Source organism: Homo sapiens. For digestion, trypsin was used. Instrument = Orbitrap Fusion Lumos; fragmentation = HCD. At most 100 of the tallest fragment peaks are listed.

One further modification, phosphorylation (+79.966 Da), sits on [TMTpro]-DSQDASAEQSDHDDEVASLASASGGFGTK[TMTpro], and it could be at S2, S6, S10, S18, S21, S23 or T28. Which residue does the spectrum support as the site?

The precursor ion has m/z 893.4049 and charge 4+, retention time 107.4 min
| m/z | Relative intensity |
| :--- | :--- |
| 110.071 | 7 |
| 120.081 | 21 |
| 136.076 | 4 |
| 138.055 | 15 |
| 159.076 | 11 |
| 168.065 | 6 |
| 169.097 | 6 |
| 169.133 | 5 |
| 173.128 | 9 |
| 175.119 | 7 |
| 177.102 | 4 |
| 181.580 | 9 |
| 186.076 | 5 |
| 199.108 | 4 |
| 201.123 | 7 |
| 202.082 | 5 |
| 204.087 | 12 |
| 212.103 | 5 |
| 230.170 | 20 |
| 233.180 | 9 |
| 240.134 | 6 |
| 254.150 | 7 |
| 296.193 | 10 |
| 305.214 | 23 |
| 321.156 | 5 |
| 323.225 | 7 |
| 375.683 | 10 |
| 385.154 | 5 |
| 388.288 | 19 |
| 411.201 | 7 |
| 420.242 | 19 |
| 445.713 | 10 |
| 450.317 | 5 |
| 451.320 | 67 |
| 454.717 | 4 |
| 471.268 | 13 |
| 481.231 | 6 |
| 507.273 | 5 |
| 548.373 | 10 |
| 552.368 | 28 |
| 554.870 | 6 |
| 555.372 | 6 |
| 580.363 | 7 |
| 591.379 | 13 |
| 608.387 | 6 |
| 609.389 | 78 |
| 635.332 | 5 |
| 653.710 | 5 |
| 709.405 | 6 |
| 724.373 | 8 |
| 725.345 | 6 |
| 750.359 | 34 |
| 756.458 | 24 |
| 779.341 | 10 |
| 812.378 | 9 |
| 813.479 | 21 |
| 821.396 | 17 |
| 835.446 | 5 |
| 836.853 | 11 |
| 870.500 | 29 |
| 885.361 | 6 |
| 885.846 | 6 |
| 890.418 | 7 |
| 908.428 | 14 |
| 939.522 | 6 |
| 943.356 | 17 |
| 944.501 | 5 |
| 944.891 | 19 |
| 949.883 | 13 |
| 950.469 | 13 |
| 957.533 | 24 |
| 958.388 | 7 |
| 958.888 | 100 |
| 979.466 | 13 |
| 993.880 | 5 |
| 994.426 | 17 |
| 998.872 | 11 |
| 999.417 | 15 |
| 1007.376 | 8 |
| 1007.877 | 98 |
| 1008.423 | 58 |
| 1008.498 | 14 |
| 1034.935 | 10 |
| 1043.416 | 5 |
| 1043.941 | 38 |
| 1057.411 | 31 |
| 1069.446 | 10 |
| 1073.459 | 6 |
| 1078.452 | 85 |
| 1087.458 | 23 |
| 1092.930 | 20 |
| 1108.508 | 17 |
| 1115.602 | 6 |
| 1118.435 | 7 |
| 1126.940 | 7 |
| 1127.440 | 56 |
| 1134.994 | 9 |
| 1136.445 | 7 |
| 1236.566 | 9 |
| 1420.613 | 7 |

b6 at 908.428, b7 at 979.466 and b8 at 1108.508: consistent with S10, not with S6. Putting the modification on S10 matches b4 at 750.359, b5 at 821.396 and b8 at 1108.508; putting it on S2 does not. Compatible with b15^2+ at 1007.877, b16^2+ at 1057.411 and b17^2+ at 1092.930: S10. Not compatible: S18. S10 is the site: [TMTpro]-DSQDASAEQS[Phospho]DHDDEVASLASASGGFGTK[TMTpro].

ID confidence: 99%
Ion assignments:
958.89  b15-H3PO4^2+
1007.88  b15^2+
609.39  y3
451.32  y1
1008.42  b16-H3PO4^2+
1127.44  b18-H2O^2+
1043.94  b17-H3PO4^2+
750.36  b4
1057.41  b16^2+
870.50  y6
552.37  y2
756.46  y4
957.53  y7
305.21  intact tag
1087.46  b18-H3PO4^2+
813.48  y5
120.08  Imm-F
1092.93  b17^2+
420.24  b1
1108.51  b8
821.40  b5
943.36  b14^2+
908.43  b6
979.47  b7
591.38  y3-H2O
836.85  b13-H3PO4^2+
159.08  internal AS
998.87  b15-H2O^2+
779.34  b12-H3PO4^2+
296.19  y3-H2O^2+
1236.57  b9
173.13  internal SL-CO
1420.61  b11-H3PO4
1136.45  b18^2+
110.07  Imm-H
201.12  internal SL
890.42  b6-H2O
939.52  y7-H2O
1115.60  y9
885.85  b13^2+
635.33  b3
202.08  internal SGG
507.27  b2